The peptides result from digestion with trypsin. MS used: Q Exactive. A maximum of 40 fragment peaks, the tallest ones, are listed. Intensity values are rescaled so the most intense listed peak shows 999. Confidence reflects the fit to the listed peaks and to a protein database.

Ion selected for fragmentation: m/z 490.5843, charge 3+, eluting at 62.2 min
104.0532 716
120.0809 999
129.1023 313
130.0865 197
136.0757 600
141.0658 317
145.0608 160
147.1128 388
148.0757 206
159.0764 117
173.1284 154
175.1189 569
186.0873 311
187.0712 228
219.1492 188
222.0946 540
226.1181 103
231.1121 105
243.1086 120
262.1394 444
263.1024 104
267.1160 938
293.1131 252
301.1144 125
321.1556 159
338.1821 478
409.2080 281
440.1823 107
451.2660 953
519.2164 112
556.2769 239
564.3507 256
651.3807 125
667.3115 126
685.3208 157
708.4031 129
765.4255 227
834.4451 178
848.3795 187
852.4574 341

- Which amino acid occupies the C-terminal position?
  Arginine, symbol R.

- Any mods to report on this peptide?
  Nope.

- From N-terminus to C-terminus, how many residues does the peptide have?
  Number of residues: 14.

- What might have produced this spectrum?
  ADGQFVSGGSILYR
Confidence: firm, 99%

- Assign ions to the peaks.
  120.0809 (immonium F), 136.0757 (immonium Y), 145.0608 (int. SG), 159.0764 (a2), 175.1189 (y1), 186.0873 (int. GQ), 187.0712 (b2), 301.1144 (int. DGQ), 321.1556 (y2-NH3), 338.1821 (y2), 451.2660 (y3), 519.2164 (b5), 564.3507 (y4), 651.3807 (y5), 708.4031 (y6), 765.4255 (y7), 834.4451 (y8-H2O), 852.4574 (y8)

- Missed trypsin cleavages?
  No, none.